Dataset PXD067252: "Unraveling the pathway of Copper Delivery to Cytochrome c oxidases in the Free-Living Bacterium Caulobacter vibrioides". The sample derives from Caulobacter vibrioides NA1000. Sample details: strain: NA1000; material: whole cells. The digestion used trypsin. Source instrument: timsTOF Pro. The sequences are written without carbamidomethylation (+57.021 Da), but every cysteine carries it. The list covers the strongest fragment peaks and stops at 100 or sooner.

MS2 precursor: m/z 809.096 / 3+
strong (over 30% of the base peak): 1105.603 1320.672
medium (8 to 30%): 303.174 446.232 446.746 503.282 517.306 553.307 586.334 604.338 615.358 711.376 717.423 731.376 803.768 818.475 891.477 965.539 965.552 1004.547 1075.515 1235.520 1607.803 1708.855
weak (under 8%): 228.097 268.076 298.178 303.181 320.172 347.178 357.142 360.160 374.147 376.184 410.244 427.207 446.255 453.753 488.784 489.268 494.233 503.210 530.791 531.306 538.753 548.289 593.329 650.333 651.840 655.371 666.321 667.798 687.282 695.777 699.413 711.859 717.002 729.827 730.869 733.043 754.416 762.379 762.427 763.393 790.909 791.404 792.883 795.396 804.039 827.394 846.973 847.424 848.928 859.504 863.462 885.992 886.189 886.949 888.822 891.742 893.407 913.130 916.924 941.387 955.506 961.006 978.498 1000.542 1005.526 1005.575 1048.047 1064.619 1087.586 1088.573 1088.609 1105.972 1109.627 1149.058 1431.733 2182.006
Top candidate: YRPVVFELTPEEFTLSTLQR
Est. probability: 0.99
Competing matches: none found
PTMs: none
Elemental formula: C112H173N27O33
Intensity explained: 54%
From protein: NrtR DNA-binding winged helix domain-containing protein (CCNA_01517, A0A0H3C851)
Position in protein: 258-277
Species: Caulobacter vibrioides
Observed mass: 2424.266 Da
Stretches of unproven order: Y1-R2, P3-V4, P10-E12, Q19-R20
Fragment matches: {"303.181": "y2", "320.172": "b2", "376.184": "int VFE", "446.232": "b7++", "489.268": "int VFEL", "503.210": "int PEEF", "517.306": "y4", "553.307": "b9++", "586.334": "y5-H2O", "593.329": "b10-NH3++", "604.338": "y5", "615.358": "b5", "651.840": "y11-H2O++", "699.413": "y6-H2O", "711.376": "y12++", "717.423": "y6", "730.869": "b12++", "762.427": "b6", "795.396": "b13-H2O++", "818.475": "y7", "891.477": "b7", "955.506": "y16++", "965.539": "y8", "1004.547": "b8", "1005.526": "b17++", "1087.586": "b9-H2O", "1088.573": "b9-NH3", "1105.603": "b9", "1320.672": "y11", "1607.803": "b13", "1708.855": "b14"}